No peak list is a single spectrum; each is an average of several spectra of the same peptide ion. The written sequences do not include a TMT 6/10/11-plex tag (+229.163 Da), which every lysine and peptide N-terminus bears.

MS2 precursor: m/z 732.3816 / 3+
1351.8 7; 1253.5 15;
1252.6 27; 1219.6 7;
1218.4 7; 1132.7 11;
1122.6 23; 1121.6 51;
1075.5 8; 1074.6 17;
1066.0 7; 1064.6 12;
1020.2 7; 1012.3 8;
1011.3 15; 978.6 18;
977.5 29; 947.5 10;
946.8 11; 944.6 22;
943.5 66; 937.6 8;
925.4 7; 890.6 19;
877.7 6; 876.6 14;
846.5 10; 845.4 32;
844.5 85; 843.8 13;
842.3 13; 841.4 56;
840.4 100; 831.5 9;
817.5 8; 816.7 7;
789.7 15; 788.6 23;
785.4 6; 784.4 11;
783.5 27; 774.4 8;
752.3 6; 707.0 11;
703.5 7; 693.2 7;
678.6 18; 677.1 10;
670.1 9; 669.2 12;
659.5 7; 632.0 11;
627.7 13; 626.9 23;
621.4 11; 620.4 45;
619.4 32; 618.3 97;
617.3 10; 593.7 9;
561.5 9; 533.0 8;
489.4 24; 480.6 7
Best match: MAADLLVMGSHGYGFIQR
Probability correct: 99%
Mods: only the fixed ones; Formula: C95[13C]4H156N25[15N]O26S2; Calculated monoisotopic mass: 2194.1230 Da; Share of listed intensity explained: 75%; Cleavages seen: 12 of 17; Order not fixed by the main ion series: M1-D4, G14-F15
Peaks accounted for: 533.0 [y9++], 561.5 [y10++], 618.3 [b4], 619.4 [b4 isotope], 620.4 [y5], 621.4 [y5 isotope], 626.9 [y11++], 678.6 [b11++], 707.0 [b12++], 783.5 [y6], 784.4 [y6 isotope], 788.6 [b13++], 840.4 [y7], 841.4 [y7 isotope], 844.5 [b6], 845.4 [b6 isotope], 890.6 [b15++], 925.4 [b7-H2O], 943.5 [b7], 944.6 [b7 isotope], 947.5 [b16++], 977.5 [y8], 978.6 [y8 isotope], 1011.3 [b17++], 1064.6 [y9], 1074.6 [b8], 1075.5 [b8 isotope], 1121.6 [y10], 1122.6 [y10 isotope], 1252.6 [y11], 1253.5 [y11 isotope], 1351.8 [y12]

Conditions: The sample derives from Zea mays. The data were collected using CID fragmentation. Expect fragment mass errors of up to 0.5 m/z.